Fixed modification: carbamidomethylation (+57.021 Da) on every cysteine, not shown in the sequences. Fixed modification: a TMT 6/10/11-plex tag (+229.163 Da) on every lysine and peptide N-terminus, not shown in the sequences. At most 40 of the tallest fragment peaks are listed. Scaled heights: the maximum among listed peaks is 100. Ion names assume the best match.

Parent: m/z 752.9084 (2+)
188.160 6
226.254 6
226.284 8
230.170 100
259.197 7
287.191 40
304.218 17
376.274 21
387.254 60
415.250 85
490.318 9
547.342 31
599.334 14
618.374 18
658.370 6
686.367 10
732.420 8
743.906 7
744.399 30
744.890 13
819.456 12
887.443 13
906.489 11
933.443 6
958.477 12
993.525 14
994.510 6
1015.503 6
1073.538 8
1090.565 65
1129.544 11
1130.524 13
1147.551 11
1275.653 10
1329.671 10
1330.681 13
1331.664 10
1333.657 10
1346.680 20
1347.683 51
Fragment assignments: whole tag = 230.170, a1 = 259.197, b1 = 287.191, y1 = 376.274, a2 = 387.254, b2 = 415.250, y2 = 490.318, y3 = 547.342, b4 = 599.334, y4 = 618.374, a5 = 658.370, b5 = 686.367, y5 = 732.420, precursor-H2O^2+ = 743.906, precursor-NH3^2+ = 744.399, y6 = 819.456, b7 = 887.443, y7 = 906.489, b8 = 958.477, y8 = 993.525, b9 = 1015.503, y9-NH3 = 1073.538, y9 = 1090.565, b10 = 1129.544
Assignment: GQPSSSNAGNK, confident, 99%
Chemical formula: C56[13C]8H107N17[15N]2O22
Share of listed intensity explained: 74%
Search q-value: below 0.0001
Taxon: Homo sapiens
Residues the ladder does not order: none

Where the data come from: Taxon: Homo sapiens. Sample details: strain: SaOS-2; material: osteosarcoma cells; tmt mix: MST4 overexpression and empty vector control, three replicates each. Digestion protease: trypsin. Instrument used: Orbitrap Fusion. Fragmentation used: HCD.